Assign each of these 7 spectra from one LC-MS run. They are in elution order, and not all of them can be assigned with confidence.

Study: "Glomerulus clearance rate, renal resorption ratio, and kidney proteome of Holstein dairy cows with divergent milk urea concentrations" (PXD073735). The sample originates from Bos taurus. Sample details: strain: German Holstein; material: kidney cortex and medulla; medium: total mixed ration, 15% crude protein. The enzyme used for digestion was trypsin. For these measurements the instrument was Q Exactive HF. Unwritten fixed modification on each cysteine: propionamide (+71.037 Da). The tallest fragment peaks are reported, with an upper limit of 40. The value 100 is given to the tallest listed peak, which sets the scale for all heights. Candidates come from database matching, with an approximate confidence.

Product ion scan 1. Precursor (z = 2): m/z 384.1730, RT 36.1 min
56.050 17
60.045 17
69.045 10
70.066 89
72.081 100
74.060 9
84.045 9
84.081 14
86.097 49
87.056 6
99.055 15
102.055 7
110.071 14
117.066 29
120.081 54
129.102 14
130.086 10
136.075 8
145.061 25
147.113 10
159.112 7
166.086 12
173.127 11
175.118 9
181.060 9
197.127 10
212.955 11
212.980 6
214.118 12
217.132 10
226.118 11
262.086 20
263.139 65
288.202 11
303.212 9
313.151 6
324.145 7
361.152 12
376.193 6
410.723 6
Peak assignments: 60.045 [imm S], 70.066 [imm P], 72.081 [imm V], 87.056 [imm N], 117.066 [a2+], 120.081 [imm F], 145.061 [b2+], 166.086 [y1+], 214.118 [internal VN], 226.118 [b3-H2O+], 262.086 [internal NM[Oxidation]], 263.139 [y2+], 361.152 [internal VNM[Oxidation]]
Top hit: GSVNM[Oxidation]PF, 0.90

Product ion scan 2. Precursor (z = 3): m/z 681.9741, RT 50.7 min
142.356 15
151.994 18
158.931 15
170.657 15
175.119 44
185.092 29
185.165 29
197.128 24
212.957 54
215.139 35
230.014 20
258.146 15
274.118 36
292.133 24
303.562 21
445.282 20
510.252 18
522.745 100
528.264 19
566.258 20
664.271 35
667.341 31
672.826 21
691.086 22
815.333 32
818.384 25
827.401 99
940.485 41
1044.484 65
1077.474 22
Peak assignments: 215.139 [a2+], 258.146 [y2-NH3+], 445.282 [y4+], 510.252 [b5-H2O+], 522.745 [y9++], 528.264 [b5+], 566.258 [y10++], 815.333 [b8+], 818.384 [y7+], 1044.484 [y9+]
Top hit: ELGDLDGDPSPEEDEGIQK via the M+1 peak, 0.90

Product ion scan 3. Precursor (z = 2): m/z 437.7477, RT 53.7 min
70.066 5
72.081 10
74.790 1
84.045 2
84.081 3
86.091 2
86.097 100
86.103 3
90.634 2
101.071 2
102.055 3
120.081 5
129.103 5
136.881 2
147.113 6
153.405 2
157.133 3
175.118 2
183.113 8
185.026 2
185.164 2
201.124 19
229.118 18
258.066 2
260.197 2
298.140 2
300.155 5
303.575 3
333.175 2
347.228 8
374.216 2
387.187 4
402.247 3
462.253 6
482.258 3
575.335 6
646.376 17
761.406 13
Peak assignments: 84.081 [imm K-NH3], 86.097 [imm L/I], 129.103 [y1-H2O+], 147.113 [y1+], 201.124 [a2+], 229.118 [b2+], 260.197 [y2+], 300.155 [b3+], 347.228 [y3+], 387.187 [internal ALDS], 462.253 [y4+], 575.335 [y5+], 646.376 [y6+], 761.406 [y7+]
Top hit: LDALDSIK, 0.99

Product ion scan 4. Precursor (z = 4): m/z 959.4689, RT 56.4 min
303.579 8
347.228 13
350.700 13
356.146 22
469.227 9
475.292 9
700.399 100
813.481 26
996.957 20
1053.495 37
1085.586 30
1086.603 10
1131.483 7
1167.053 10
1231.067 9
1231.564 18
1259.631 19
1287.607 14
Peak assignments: 347.228 [y3+], 350.700 [y6++], 356.146 [internal PEE], 469.227 [internal LPEE], 475.292 [y4+], 700.399 [y6+], 813.481 [y7+], 996.957 [b18++], 1053.495 [b19++], 1085.586 [y10+], 1231.067 [b22++], 1231.564 [b22++ iso1], 1259.631 [y11+], 1287.607 [b23++]
Top hit: VIKPESNDKETEGAYESDLPEELCGSQLPQQSLK via the M+2 peak, 0.90

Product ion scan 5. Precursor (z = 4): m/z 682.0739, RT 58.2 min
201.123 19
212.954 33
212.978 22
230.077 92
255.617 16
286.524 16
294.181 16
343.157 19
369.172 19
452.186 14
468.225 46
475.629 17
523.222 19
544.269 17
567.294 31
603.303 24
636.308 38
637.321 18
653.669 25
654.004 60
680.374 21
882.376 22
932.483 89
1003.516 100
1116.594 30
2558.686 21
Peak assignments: 294.181 [y2+], 468.225 [y3+], 567.294 [y4+], 636.308 [b6+], 680.374 [y5+]
Top hit: IAAHQDPGTELLHCENEDLVCFK via the M+1 peak, 0.55; or another sequence or form, 0.45

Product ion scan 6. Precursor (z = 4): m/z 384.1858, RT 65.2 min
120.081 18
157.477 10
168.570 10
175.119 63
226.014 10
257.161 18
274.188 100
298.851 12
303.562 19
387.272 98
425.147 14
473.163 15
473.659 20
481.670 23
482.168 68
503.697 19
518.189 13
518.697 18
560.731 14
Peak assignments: 175.119 [y1+], 257.161 [y2-NH3+], 274.188 [y2+], 387.272 [y3+]
Top hit: GM[Oxidation]GLACGQDPELVR via the M+1 peak, 0.55; or another sequence or form, 0.45

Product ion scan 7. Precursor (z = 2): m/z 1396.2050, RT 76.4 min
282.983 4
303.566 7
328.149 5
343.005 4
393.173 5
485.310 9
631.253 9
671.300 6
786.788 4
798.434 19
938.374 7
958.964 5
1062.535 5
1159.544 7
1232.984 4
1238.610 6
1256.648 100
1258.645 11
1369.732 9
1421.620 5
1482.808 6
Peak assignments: 328.149 [internal TPE], 485.310 [y4+], 631.253 [internal PETTSD], 671.300 [internal PPTYPD], 798.434 [y7+], 1062.535 [y9+], 1159.544 [b12-H2O+], 1256.648 [y11+], 1369.732 [y12+], 1482.808 [y13+]
Top hit: FTPETTSDVAAGMLIPPTYPDTPIQK via the M+1 peak, 0.60; or another sequence or form, 0.40